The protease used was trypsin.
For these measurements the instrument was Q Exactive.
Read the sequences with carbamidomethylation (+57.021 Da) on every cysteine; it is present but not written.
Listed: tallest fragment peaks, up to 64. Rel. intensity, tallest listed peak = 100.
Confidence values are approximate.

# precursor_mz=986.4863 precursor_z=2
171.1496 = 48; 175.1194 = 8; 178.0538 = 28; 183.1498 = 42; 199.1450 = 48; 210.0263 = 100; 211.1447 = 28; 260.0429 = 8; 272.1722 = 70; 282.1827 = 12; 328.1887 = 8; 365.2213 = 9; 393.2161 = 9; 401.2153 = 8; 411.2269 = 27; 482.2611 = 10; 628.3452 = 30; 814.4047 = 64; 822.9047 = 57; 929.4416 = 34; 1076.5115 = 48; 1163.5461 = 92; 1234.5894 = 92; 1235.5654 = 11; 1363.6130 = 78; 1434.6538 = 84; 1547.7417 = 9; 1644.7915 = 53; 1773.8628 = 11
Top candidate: VVEPLAEASFDGEGGLEPR
Conf.: 99%
Could also be: none
Mods: none
Chemical formula: C86H134N22O31
Calculated monoisotopic mass: 1970.9585 Da
Precursor error: -0.2 ppm
Intensity explained: 85%
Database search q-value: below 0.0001
Stretches of unproven order: G12-E13, G14-L16
Assignments: [(171.15, "a2"), (175.12, "y1"), (183.15, "internal-PL-CO"), (199.15, "b2"), (211.14, "internal-PL"), (272.17, "y2"), (282.18, "internal-PLA"), (328.19, "b3"), (401.22, "y3"), (411.23, "internal-EPLA"), (482.26, "internal-PLAEA"), (628.35, "y6"), (814.40, "y8"), (822.90, "y16(2+)"), (929.44, "y9"), (1076.51, "y10"), (1163.55, "y11"), (1234.59, "y12"), (1363.61, "y13"), (1434.65, "y14"), (1547.74, "y15"), (1644.79, "y16"), (1773.86, "y17")]